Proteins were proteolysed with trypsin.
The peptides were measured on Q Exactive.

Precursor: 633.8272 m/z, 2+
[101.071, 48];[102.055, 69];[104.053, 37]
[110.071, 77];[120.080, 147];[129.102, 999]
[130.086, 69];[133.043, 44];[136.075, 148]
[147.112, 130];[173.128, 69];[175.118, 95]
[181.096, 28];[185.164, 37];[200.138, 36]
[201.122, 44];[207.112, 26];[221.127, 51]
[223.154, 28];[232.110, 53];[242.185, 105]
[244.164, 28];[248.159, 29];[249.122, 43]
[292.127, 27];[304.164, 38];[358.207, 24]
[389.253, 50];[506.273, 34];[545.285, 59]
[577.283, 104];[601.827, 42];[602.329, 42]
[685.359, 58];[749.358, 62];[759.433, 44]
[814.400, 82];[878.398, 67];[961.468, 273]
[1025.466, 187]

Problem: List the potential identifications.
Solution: LKFENELAM[+15.9949]R
Est. probability: 0.99
Next best: n/a

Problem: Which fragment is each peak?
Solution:
mz,ion
102.055,immonium E
104.053,immonium M
120.080,immonium F
175.118,y1
242.185,b2
389.253,b3
506.273,y4
545.285,y9-64^2
577.283,y9^2
601.827,parent-64^2
602.329,parent-64^2+i
685.359,y6-64
749.358,y6
814.400,y7-64
878.398,y7
961.468,y8-64
1025.466,y8

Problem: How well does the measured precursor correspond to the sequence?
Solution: Computed m/z 633.8292, giving -3.1 ppm error.